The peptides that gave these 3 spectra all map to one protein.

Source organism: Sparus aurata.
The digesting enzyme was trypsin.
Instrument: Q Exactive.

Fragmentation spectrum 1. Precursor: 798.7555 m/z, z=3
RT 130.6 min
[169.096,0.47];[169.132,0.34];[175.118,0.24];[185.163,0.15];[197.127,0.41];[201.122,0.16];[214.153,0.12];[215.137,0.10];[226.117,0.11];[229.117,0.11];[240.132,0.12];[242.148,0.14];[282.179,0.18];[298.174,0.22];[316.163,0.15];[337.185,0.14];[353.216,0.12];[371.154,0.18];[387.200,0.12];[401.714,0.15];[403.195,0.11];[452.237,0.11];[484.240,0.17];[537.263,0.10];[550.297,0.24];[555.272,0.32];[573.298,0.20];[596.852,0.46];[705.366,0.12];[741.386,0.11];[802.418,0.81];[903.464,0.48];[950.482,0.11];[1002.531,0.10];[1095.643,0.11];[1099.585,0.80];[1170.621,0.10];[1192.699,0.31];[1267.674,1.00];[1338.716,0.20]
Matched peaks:
175.12,y1 +R
705.37,y6
802.42,y7 +P
401.71,y7 2+
903.46,y8 +T
452.24,y8 2+
1002.53,y9 +V
1099.59,y10 +P
550.30,y10 2+
1170.62,y11 +A
1267.67,y12 +P
1338.72,y13 +A
371.15,b4
484.24,b5 +L
555.27,b6 +A
537.26,b6-H2O
169.10,PA internal
169.13,PV-CO internal
197.13,PV internal
201.12,VT internal
214.15,QI-CO internal
240.13,APA internal
242.15,QI internal
282.18,PAL internal
298.17,PVT internal
316.16,PAF internal
337.19,APAP internal
353.22,PALA internal
387.20,APAF internal
403.20,PAFS internal
573.30,PAFSVA internal
Suggested sequence: SDPALAPAFSVAPAPVTPSAQIMR
Confidence: 99%

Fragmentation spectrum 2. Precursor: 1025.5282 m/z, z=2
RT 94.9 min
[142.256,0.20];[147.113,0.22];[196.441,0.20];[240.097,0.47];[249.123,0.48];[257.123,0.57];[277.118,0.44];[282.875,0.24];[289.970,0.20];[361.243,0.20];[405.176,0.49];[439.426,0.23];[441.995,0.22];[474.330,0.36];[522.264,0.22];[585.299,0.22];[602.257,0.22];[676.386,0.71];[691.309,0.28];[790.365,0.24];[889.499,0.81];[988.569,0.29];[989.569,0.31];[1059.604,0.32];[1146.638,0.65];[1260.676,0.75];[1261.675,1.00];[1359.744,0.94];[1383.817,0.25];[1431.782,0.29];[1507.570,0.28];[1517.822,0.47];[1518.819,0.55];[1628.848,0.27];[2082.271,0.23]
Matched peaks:
147.11,y1 +K
361.24,y3 +TL
474.33,y4 +L
676.39,y6 +SD
889.50,y8 +NV
988.57,y9 +V
1059.60,y10 +A
1146.64,y11 +S
1260.68,y12 +N
1359.74,y13 +V
1517.82,y15 +SA
277.12,b2 +FE
405.18,b3 +Q
691.31,b6 +QSA
790.37,b7 +V
1628.85,y16-NH3
602.26,b5-H2O
249.12,a2
257.12,QQ internal
989.57,y9 isotope
1261.68,y12 isotope
1518.82,y15 isotope
Suggested sequence: FEQQSAVNSAVNVSDLTLK
Confidence: 99%

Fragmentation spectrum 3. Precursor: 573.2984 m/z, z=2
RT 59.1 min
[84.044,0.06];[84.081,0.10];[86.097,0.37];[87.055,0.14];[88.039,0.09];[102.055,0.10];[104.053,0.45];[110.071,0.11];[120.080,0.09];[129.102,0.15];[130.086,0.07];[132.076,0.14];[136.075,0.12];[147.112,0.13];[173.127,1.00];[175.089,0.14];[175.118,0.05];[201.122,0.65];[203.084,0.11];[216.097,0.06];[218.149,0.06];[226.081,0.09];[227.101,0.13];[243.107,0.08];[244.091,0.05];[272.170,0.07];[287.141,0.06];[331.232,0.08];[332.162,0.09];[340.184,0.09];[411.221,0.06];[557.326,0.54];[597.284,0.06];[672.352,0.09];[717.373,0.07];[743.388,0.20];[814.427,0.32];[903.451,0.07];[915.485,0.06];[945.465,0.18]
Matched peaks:
147.11,y1 +K
218.15,y2 +A
331.23,y3 +I
557.33,y5 +PE
672.35,y6 +D
743.39,y7 +A
814.43,y8 +A
945.47,y9 +M
201.12,b2 +SL
332.16,b3 +M
129.10,y1-H2O
130.09,y1-NH3
173.13,a2
175.09,MA-CO internal
203.08,MA internal
227.10,PE internal
340.18,PEI internal
411.22,PEIA internal
84.04,Imm-E-H2O
84.08,Imm-K-NH3
86.10,Imm-L/I
88.04,Imm-D
102.06,Imm-E
104.05,Imm-M
Suggested sequence: SLMAADPEIAK
Confidence: 99%

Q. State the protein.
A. Plakophilin 1 (PKP1, A0A671YI06).

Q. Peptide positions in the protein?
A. SDPALAPAFSVAPAPVTPSAQIMR (143-166), FEQQSAVNSAVNVSDLTLK (231-249), SLMAADPEIAK (647-657).

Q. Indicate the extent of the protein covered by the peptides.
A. 54 of 727 residues, which is 7%.